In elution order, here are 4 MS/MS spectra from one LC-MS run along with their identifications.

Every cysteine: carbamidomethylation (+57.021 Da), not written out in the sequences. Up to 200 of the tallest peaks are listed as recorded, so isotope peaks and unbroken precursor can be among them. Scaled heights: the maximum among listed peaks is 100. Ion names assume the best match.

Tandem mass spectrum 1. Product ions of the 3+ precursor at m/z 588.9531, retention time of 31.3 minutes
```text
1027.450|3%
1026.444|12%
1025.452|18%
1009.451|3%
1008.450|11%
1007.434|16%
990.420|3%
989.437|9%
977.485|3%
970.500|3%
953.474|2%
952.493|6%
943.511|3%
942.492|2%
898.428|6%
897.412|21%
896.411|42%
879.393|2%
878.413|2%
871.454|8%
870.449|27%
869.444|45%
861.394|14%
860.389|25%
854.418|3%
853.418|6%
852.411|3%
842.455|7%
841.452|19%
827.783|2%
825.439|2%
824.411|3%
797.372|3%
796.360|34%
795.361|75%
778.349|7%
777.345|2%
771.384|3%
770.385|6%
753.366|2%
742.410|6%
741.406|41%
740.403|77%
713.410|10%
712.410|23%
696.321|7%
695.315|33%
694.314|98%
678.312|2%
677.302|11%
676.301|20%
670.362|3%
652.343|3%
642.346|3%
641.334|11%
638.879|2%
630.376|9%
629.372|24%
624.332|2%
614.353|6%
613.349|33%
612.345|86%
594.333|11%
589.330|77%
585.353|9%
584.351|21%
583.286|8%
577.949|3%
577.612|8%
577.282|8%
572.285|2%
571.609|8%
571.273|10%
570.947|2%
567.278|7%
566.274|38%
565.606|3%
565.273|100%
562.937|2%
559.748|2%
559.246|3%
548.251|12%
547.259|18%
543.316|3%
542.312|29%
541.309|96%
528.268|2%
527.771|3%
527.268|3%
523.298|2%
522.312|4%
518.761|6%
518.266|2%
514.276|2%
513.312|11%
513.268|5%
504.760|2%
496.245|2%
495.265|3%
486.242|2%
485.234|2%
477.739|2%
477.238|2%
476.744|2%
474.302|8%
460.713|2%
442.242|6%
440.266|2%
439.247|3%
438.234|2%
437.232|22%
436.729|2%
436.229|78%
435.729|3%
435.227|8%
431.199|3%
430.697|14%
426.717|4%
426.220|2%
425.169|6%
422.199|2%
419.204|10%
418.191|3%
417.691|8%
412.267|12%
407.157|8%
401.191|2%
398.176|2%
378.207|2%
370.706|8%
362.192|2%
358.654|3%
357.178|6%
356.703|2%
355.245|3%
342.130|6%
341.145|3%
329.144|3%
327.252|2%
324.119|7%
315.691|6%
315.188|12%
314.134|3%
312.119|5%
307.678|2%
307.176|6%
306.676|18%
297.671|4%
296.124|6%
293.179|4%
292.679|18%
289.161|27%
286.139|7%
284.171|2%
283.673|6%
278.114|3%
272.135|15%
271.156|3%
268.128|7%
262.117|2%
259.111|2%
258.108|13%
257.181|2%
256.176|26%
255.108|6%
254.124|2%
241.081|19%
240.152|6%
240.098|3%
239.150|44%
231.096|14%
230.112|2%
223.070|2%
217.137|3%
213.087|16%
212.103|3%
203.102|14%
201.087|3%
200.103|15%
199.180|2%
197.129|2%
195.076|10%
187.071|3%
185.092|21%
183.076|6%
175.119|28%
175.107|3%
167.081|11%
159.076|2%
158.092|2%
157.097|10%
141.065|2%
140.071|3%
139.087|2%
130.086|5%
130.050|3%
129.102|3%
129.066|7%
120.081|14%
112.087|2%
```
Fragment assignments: 175.119 y1+, 289.161 y2+, 436.229 y3+, 565.273 y4+, 694.314 y5+, 795.361 y6+, 896.411 y7+, 1025.452 y8+, 256.176 b2+, 355.245 b3+, 412.267 b4+, 541.309 b5+, 271.156 b5++, 612.345 b6+, 306.676 b6++, 740.403 b7+, 370.706 b7++, 869.444 b8+, 435.227 b8++, 970.500 b9+, 158.092 y1-NH3+, 272.135 y2-NH3+, 419.204 y3-NH3+, 547.259 y4-H2O+, 676.301 y5-H2O+, 777.345 y6-H2O+, 1007.434 y8-H2O+, 239.150 b2-NH3+, 120.081 b2-NH3++, 523.298 b5-H2O+, 594.333 b6-H2O+, 297.671 b6-H2O++, 362.192 b7-NH3++, 852.411 b8-NH3+, 426.220 b8-H2O++, 426.717 b8-NH3++, 953.474 b9-NH3+, 476.744 b9-H2O++, 477.238 b9-NH3++, 527.268 b10-H2O++, 327.252 a3+, 513.312 a5+, 584.351 a6+, 712.410 a7+, 841.452 a8+, 942.492 a9+, 129.102 VG-CO internal, 157.097 VG internal, 159.076 GE-CO internal, 175.107 TT-CO internal, 183.076 EA-H2O internal, 185.092 TT-H2O internal, 187.071 GE internal, 200.103 AQ internal, 201.087 EA internal, 203.102 TT internal, 213.087 ET-H2O internal, 230.112 QE-CO internal, 231.096 ET internal, 240.098 QE-H2O internal, 258.108 QE internal, 262.117 FN internal, 268.128 VGE-H2O internal, 286.139 VGE internal, 329.144 EAQ internal, 357.178 VGEA internal, 442.242 RVGE internal, 112.087 Imm-R-NH3, 240.152 b2-NH3+ 13C, 257.181 b2+ 13C, 259.111 QE internal 13C, 307.176 b6++ 13C, 307.678 b6++ 13C2, 435.729 b8++ 13C, 437.232 y3+ 13C, 438.234 y3+ 13C2, 477.739 b9-NH3++ 13C, 527.771 b10-H2O++ 13C, 528.268 b10-H2O++ 13C2, 542.312 b5+ 13C, 543.316 b5+ 13C2, 566.274 y4+ 13C, 567.278 y4+ 13C2, 585.353 a6+ 13C, 613.349 b6+ 13C, 614.353 b6+ 13C2, 677.302 y5-H2O+ 13C, 695.315 y5+ 13C, 696.321 y5+ 13C2, 713.410 a7+ 13C, 741.406 b7+ 13C, 742.410 b7+ 13C2, 796.360 y6+ 13C, 842.455 a8+ 13C, 870.449 b8+ 13C, 871.454 b8+ 13C2, 897.412 y7+ 13C
First choice: VRVGEAQETTEEFNR
Confidence: near certain
Close rivals: nothing close
Organism: Homo sapiens | Stretches of unproven order: V1-R2

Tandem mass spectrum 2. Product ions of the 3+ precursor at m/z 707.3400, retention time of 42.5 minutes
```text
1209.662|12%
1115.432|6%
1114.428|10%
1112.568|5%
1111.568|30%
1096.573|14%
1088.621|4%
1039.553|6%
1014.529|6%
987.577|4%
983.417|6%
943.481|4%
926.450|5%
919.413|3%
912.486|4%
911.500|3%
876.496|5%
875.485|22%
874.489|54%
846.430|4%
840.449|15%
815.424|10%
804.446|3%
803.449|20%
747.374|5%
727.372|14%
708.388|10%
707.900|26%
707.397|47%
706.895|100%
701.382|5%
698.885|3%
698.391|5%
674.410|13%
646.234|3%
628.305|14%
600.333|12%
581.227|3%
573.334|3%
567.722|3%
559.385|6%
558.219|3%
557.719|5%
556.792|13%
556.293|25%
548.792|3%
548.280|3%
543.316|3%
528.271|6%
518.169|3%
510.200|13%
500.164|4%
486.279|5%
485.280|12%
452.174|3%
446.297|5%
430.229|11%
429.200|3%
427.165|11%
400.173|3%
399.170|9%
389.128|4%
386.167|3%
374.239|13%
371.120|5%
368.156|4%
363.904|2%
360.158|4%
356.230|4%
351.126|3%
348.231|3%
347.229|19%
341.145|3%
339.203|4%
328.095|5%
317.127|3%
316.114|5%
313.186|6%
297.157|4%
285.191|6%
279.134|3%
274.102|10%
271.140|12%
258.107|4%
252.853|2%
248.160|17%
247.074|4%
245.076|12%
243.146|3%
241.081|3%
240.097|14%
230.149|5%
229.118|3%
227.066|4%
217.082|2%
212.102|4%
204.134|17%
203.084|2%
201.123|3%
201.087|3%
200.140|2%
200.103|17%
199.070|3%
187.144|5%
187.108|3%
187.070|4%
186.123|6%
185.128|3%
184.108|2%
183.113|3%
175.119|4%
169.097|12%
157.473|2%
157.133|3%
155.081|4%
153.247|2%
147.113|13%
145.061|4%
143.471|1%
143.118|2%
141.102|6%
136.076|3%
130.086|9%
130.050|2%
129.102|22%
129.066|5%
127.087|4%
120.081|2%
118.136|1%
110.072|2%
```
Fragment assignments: 147.113 y1+, 248.160 y2+, 347.229 y3+, 446.297 y4+, 559.385 y5+, 674.410 y6+, 803.449 y7+, 874.489 y8+, 987.577 y9+, 1088.621 y10+, 145.061 b2+, 274.102 b3+, 389.128 b4+, 518.169 b5+, 646.234 b6+, 129.102 y1-H2O+, 130.086 y1-NH3+, 230.149 y2-H2O+, 485.280 y9-H2O++, 600.333 y11-NH3++, 371.120 b4-H2O+, 500.164 b5-H2O+, 1114.428 b10-H2O+, 316.114 AED internal, 368.156 EQQ-H2O internal, 386.167 EQQ internal, 429.200 IAED internal, 348.231 y3+ 13C, 804.446 y7+ 13C, 875.485 y8+ 13C, 876.496 y8+ 13C2, 1115.432 b10-H2O+ 13C
First choice: SGEDEQQEQTIAEDLVVTK at M+1
Confidence: very likely
Close rivals: nothing close
Organism: Homo sapiens | Stretches of unproven order: S1-G2, Q7-Q9

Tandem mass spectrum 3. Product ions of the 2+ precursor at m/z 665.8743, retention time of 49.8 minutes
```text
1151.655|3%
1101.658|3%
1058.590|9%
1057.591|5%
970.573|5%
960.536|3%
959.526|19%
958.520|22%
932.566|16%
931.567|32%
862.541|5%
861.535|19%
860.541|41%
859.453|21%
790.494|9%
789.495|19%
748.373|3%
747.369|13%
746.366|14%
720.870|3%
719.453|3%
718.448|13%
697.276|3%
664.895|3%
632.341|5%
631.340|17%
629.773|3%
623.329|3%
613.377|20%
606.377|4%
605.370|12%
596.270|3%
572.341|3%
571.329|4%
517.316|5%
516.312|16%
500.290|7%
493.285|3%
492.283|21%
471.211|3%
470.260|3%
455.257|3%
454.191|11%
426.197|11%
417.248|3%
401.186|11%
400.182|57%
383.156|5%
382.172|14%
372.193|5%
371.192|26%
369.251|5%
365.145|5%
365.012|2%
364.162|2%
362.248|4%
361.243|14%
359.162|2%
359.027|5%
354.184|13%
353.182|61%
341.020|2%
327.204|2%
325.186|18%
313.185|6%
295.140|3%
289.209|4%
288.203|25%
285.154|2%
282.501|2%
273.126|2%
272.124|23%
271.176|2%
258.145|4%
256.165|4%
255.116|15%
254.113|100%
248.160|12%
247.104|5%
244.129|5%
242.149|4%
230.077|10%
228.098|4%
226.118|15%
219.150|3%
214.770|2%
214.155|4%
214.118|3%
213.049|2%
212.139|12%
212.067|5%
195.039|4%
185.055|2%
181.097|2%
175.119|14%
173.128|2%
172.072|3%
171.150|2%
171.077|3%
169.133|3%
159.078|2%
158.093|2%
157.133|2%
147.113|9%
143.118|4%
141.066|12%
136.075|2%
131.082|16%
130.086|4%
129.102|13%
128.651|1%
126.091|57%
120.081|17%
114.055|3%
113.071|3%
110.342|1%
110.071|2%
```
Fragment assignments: 147.113 y1+, 248.160 y2+, 361.243 y3+, 492.283 y4+, 605.370 y5+, 718.448 y6+, 789.495 y7+, 860.541 y8+, 931.567 y9+, 1101.658 y10+, 230.077 b2+, 400.182 b3+, 471.211 b4+, 129.102 y1-H2O+, 130.086 y1-NH3+, 212.067 b2-H2O+, 213.049 b2-NH3+, 382.172 b3-H2O+, 383.156 b3-NH3+, 454.191 b4-NH3+, 596.270 b6-NH3+, 214.118 AAA internal, 256.165 AAL internal, 313.185 K(+42.01)AA internal, 327.204 AAAL internal, 369.251 AALL internal, 126.091 Imm-K(ac)-NH3, 143.118 Imm-K(ac), 362.248 y3+ 13C, 401.186 b3+ 13C, 493.285 y4+ 13C, 606.377 y5+ 13C, 719.453 y6+ 13C, 790.494 y7+ 13C, 932.566 y9+ 13C
First choice: DNK(+42.01)AAALLMLTK
Confidence: near certain
Close rivals: nothing close
Organism: Homo sapiens | Stretches of unproven order: D1-N2

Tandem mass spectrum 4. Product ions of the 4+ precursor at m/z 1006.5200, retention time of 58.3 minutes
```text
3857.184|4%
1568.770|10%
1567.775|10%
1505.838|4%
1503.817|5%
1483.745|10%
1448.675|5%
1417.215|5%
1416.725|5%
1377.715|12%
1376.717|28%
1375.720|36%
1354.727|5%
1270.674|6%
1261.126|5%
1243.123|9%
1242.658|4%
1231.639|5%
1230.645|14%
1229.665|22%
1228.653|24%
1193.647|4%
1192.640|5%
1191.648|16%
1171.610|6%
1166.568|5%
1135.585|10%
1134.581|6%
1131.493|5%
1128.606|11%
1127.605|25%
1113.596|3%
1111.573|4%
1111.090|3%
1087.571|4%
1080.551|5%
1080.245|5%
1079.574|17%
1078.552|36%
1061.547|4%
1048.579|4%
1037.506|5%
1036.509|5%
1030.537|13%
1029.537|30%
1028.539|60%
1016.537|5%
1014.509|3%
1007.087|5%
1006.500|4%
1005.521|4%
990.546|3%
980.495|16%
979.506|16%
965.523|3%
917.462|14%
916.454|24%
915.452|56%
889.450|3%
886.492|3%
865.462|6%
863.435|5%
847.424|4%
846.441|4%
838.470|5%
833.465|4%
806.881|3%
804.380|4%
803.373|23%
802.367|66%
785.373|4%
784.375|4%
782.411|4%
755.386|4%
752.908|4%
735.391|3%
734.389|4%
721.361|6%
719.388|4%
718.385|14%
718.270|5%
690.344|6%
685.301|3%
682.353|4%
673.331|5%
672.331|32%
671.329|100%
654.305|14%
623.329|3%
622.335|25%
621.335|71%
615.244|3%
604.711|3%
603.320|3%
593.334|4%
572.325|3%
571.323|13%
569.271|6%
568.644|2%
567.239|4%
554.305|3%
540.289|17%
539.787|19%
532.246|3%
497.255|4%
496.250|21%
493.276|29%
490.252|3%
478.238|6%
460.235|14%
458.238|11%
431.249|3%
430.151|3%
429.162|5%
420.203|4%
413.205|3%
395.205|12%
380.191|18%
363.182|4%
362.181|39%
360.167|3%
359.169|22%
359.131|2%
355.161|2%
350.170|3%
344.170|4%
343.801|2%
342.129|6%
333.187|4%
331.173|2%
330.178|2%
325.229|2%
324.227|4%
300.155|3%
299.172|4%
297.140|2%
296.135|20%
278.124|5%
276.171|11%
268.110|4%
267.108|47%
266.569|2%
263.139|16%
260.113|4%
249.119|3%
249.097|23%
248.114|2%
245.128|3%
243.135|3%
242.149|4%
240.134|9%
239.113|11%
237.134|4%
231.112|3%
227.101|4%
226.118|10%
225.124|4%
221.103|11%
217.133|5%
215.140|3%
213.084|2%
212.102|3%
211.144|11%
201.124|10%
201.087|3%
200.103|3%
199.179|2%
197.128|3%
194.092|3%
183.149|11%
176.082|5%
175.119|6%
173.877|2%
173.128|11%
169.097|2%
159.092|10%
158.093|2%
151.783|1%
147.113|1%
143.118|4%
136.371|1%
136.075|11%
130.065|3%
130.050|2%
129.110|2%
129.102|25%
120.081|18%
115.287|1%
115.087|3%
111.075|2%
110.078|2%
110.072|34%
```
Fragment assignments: 175.119 y1+, 460.235 y4+, 671.329 y6+, 802.367 y7+, 915.452 y8+, 1028.539 y9+, 1127.605 y10+, 1228.653 y11+, 1375.720 y12+, 1503.817 y13+, 1134.581 y29+++, 267.108 b2+, 380.191 b3+, 493.276 b4+, 621.335 b5+, 718.385 b6+, 865.462 b7+, 979.506 b8+, 490.252 b8++, 1078.552 b9+, 539.787 b9++, 1191.648 b10+, 1354.727 b11+, 1483.745 b12+, 158.093 y1-NH3+, 654.305 y6-NH3+, 249.097 b2-H2O+, 362.181 b3-H2O+, 603.320 b5-H2O+, 1061.547 b9-NH3+, 239.113 a2+, 173.128 TV-CO internal, 200.103 AQ internal, 201.124 TV internal, 212.102 PN internal, 215.140 EL-CO internal, 217.133 PF-CO internal, 225.124 EL-H2O internal, 226.118 QP internal, 242.149 LQ internal, 243.135 EL internal, 245.128 PF internal, 276.171 FK internal, 299.172 VAQ internal, 359.169 PFN internal, 458.238 PFNV internal, 571.323 PFNVL internal, 734.389 PFNVLY internal, 110.072 Imm-H, 120.081 Imm-F, 136.075 Imm-Y, 111.075 Imm-H 13C, 268.110 b2+ 13C, 363.182 b3-H2O+ 13C, 540.289 b9++ 13C, 572.325 PFNVL internal 13C, 622.335 b5+ 13C, 672.331 y6+ 13C, 673.331 y6+ 13C2, 719.388 b6+ 13C, 735.391 PFNVLY internal 13C, 803.373 y7+ 13C, 804.380 y7+ 13C2, 916.454 y8+ 13C, 917.462 y8+ 13C2, 1029.537 y9+ 13C, 1030.537 y9+ 13C2, 1128.606 y10+ 13C, 1229.665 y11+ 13C, 1376.717 y12+ 13C, 1377.715 y12+ 13C2
First choice: HELLQPFNVLYEKEGEFVAQFKFTVLLMPNGPMR at M+1
Confidence: very likely
Close rivals: HELLQPFNVLYEKEGEFVAQ(+0.98)FKFTVLLMPNGPMR - long shot
Deamidation and a 13C precursor both add about 1 Da.
Organism: Homo sapiens | Stretches of unproven order: H1-E2, K13-F21, P29-N30, G31-M33

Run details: Source species: Homo sapiens. Protease for the digest: trypsin. How were the ions fragmented? By HCD.